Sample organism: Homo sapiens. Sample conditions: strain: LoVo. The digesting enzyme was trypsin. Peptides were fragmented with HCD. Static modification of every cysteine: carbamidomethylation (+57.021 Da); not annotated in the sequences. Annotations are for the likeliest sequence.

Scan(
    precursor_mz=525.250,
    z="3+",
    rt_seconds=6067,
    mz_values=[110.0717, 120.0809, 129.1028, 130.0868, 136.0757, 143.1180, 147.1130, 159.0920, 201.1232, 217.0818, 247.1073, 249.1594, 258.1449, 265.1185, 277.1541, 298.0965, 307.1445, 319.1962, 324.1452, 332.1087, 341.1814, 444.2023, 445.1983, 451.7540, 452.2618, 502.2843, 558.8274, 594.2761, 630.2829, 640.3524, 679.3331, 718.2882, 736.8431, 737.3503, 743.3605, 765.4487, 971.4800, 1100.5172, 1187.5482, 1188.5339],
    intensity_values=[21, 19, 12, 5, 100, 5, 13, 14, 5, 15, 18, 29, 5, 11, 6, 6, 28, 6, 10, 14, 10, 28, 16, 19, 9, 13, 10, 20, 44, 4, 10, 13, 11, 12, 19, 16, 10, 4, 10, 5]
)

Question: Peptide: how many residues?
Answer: 13 residues long.

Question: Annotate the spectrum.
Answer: 147.1130 y1 +K, 307.1445 y2 +C, 444.2023 y3 +H, 630.2829 y4 +W, 743.3605 y5 +I, 971.4800 y7 +DL, 1100.5172 y8 +E, 1187.5482 y9 +S, 594.2761 y9++, 679.3331 y11++ +GL, 736.8431 y12++ +N[+0.9840], 217.0818 b2 +TN[+0.9840], 718.2882 b7, 129.1028 y1-H2O, 130.0868 y1-NH3, 201.1232 int. LS, 258.1449 int. GLS, 298.0965 int. HC, 324.1452 int. WH, 332.1087 int. SED, 110.0717 immonium H, 159.0920 immonium W, 737.3503 y12++ M+1

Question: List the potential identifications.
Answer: TN[+0.9840]GLSEDLIWHCK (confidence 0.99)

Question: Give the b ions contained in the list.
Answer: b2 and b7.